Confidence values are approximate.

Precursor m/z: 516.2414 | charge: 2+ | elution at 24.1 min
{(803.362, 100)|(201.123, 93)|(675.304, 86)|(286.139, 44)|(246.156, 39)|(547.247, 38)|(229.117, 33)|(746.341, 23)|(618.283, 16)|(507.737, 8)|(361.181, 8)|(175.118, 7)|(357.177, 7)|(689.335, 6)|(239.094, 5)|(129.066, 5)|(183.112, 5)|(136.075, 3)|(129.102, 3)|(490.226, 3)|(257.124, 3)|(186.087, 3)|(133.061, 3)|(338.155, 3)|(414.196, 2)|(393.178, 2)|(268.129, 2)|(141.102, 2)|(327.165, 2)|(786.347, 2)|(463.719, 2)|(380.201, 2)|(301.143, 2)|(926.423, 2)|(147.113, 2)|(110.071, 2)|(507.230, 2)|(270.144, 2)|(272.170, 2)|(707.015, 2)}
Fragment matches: y1+ at 175.118 | y2+ at 246.156 | y3+ at 361.181 | y4+ at 490.226 | y5+ at 547.247 | y6+ at 618.283 | y7+ at 675.304 | y7++ at 338.155 | y8+ at 746.341 | y9+ at 803.362 | b2+ at 229.117 | b3+ at 286.139 | b4+ at 357.177 | b5+ at 414.196 | y9-H2O++ at 393.178 | b3-H2O+ at 268.129 | a2+ at 201.123 | precursor-H2O++ at 507.230 | internal GA at 129.066 | internal GAG at 186.087 | internal GAGA at 257.124
Call: DLGAGAGEDAR 0.99
Calculated mass: 1030.4680 Da
Error: +0.3 ppm
Bonds covered: 9 of 10
Protein match: Kallikrein-5 (KLK5, Q9Y337)
Protein positions: 49-59
Taxon: Homo sapiens
Order not shown by the fragments: D1-L2

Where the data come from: Sample organism: Homo sapiens. The peptide ions were fragmented by HCD.